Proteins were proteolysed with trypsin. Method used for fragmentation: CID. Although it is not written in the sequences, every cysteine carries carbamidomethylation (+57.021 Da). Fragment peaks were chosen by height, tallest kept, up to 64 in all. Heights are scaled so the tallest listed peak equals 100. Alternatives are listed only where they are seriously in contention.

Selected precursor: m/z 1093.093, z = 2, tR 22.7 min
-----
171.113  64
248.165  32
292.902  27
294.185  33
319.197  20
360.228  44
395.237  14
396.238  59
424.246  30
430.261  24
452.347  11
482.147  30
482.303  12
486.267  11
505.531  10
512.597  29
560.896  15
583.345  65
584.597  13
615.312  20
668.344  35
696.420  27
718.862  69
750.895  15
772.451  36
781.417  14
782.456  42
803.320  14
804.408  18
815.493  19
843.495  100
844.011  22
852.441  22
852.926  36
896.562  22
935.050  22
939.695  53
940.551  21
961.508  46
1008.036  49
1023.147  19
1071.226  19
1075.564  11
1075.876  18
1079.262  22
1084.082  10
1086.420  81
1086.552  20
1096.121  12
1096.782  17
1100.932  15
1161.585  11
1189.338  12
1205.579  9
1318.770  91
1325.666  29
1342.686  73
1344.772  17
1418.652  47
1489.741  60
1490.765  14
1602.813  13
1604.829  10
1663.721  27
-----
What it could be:
#1 VAPTITLFPPSKEELNEATK (90%)
PTMs: none
Intensity explained: 32%
Measured neutral mass: 2184.171 Da
Order taken from the database: V1-A2, P3-I5, P10-E13, E14-E17, T19-K20
Peak annotations: 843.495: b8 | 1342.686: y12 | 583.345: b6 | 171.113: b2 | 1489.741: y13 | 1008.036: y18^2+ | 248.165: y2 | 1325.666: y12-NH3 | 696.420: b7 | 852.441: y15^2+ | 940.551: b9 | 319.197: y3 | 804.408: y7 | 1602.813: y14 | 482.303: b5 | 1084.082: prec-H2O^2+